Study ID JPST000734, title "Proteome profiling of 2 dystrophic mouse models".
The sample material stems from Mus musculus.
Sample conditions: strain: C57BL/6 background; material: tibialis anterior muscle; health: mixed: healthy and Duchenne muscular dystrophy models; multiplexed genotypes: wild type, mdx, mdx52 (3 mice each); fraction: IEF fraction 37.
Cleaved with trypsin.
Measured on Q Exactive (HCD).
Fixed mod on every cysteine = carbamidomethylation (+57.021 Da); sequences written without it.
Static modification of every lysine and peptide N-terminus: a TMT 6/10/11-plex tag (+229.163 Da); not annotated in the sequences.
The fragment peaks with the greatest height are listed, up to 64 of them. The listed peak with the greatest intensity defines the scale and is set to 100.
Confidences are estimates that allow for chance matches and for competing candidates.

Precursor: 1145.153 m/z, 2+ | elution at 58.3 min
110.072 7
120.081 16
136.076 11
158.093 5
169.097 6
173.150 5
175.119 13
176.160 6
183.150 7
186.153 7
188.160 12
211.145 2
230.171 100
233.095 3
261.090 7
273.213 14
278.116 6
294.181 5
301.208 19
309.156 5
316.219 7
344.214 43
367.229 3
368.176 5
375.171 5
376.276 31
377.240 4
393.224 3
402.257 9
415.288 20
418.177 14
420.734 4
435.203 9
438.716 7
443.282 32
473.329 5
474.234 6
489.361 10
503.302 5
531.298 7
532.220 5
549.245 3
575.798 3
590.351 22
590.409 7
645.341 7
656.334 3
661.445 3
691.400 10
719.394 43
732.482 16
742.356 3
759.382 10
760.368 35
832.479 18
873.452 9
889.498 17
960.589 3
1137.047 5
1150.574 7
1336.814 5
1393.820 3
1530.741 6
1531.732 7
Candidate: NVFELGPPVM(ox)LDAATLK
How sure: 0.99
Modified residues: oxidation on M10 | Molecular formula: C99[13C]8H175N21[15N]2O29S | Calculated mass: 2288.2856 Da | Matched intensity: 56% | Cleavages seen: 12 of 16 | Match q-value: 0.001 | Protein: Interferon-related developmental regulator 1 (Ifrd1, P19182) | Residues: 395-411
Marked peaks:
120.08	immonium F
230.17	whole tag
294.18	int PPV
316.22	a1
344.21	b1
376.28	y1
415.29	a2
443.28	b2
489.36	y2
590.35	b3
590.41	y3
661.45	y4
691.40	a4
719.39	b4
732.48	y5
832.48	b5
889.50	b6
960.59	y7
1336.81	y11-CH4SO
1393.82	y12-CH4SO